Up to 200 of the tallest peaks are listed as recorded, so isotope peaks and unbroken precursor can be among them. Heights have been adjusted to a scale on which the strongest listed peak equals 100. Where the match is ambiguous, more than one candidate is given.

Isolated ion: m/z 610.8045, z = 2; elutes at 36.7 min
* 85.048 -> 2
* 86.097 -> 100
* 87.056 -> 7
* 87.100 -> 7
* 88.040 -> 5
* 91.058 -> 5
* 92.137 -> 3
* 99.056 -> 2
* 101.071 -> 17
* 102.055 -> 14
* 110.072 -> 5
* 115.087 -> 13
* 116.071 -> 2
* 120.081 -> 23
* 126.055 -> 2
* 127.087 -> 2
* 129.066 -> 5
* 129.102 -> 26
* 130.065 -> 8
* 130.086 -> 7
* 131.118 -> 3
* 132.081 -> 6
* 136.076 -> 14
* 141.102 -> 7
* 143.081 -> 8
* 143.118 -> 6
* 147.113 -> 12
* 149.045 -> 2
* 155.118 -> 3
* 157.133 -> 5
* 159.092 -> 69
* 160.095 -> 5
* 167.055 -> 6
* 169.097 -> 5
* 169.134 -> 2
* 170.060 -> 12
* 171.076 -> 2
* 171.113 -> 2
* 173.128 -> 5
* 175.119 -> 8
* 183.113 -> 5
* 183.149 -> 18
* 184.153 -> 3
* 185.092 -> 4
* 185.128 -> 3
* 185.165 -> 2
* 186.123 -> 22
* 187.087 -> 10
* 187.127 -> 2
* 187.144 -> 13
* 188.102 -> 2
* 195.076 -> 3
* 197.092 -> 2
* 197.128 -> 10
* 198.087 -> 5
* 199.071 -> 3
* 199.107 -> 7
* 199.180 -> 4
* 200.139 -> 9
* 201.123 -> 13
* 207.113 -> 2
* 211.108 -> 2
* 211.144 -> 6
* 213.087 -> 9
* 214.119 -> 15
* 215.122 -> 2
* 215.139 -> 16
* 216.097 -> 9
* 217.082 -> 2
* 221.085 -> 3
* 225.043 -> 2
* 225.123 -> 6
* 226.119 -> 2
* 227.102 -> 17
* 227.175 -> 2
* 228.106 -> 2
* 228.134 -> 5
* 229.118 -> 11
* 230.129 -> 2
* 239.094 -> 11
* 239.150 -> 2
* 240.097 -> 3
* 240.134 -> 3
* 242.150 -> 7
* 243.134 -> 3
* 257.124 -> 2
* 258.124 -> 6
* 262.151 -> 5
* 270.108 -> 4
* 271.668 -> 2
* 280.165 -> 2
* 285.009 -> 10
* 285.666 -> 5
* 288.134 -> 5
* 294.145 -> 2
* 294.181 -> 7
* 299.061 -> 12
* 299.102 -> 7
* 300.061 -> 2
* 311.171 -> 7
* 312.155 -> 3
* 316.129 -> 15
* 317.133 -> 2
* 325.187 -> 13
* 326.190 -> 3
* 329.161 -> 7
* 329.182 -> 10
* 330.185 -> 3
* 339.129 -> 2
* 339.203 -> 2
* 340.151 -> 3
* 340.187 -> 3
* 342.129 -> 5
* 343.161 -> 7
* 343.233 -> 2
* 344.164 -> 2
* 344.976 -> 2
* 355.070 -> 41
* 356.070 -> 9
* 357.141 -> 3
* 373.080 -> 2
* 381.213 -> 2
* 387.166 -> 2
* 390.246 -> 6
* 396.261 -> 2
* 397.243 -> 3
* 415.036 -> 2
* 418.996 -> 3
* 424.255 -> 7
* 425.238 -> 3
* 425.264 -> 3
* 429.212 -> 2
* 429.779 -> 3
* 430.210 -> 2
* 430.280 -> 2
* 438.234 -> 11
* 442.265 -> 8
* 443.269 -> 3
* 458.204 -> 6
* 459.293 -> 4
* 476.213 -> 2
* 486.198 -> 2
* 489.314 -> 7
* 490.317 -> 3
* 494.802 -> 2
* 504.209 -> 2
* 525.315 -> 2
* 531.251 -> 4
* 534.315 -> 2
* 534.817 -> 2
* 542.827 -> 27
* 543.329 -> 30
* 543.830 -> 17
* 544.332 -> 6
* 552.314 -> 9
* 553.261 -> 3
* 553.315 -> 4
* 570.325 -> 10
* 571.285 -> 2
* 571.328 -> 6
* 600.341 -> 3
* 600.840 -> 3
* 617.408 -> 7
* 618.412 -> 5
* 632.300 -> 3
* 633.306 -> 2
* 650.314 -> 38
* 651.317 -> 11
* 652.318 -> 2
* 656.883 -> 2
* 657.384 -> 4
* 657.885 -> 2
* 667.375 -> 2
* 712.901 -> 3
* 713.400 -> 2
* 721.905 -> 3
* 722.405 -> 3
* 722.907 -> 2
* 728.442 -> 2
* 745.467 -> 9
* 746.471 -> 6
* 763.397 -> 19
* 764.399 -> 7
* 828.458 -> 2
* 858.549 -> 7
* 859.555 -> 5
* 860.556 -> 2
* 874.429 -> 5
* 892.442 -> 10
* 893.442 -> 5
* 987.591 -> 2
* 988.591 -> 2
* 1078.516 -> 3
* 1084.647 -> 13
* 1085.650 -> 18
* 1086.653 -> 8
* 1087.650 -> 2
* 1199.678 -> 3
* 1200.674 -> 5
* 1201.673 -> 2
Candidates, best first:
1. AAWELPDGSFK	very high
Theoretical neutral mass: 1219.5873 Da | Precursor mass error: +5.8 ppm | Bond coverage: 9 of 10 | Precursor neutral mass: 1219.594 Da
Matched peaks:
m/z 147.113: y1 +K
m/z 294.181: y2 +F
m/z 381.213: y3 +S
m/z 438.234: y4 +G
m/z 553.261: y5 +D
m/z 650.314: y6 +P
m/z 763.397: y7 +L
m/z 892.442: y8 +E
m/z 1078.516: y9 +W
m/z 143.081: b2 +AA
m/z 329.161: b3 +W
m/z 458.204: b4 +E
m/z 571.285: b5 +L
m/z 129.102: y1-H2O
m/z 130.086: y1-NH3
m/z 632.300: y6-H2O
m/z 874.429: y8-H2O
m/z 531.251: y9-NH3++
m/z 115.087: a2
m/z 430.210: a4
m/z 270.108: PDG internal
m/z 340.187: ELP internal
m/z 357.141: PDGS internal
m/z 387.166: AWE internal
m/z 429.212: WEL internal
m/z 504.209: PDGSF internal
m/z 86.097: imm. L/I
m/z 88.040: imm. D
m/z 102.055: imm. E
m/z 120.081: imm. F
m/z 159.092: imm. W
m/z 87.100: imm. L/I isotope
m/z 160.095: imm. W isotope
m/z 633.306: y6-H2O isotope
m/z 651.317: y6 isotope
m/z 652.318: y6 2nd isotope
m/z 764.399: y7 isotope
m/z 893.442: y8 isotope

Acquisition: The sample comes from Roseburia intestinalis L1-82. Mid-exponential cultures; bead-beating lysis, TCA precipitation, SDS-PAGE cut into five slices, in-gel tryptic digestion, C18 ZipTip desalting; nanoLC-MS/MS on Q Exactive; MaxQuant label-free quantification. Sample details: strain: L1-82; genome: PRJNA30005; medium: YCFA with 0.5% acetylated galactoglucomannan; time: mid-exponential phase. Cleavage enzyme: trypsin. Spectra were recorded on Q Exactive using HCD fragmentation.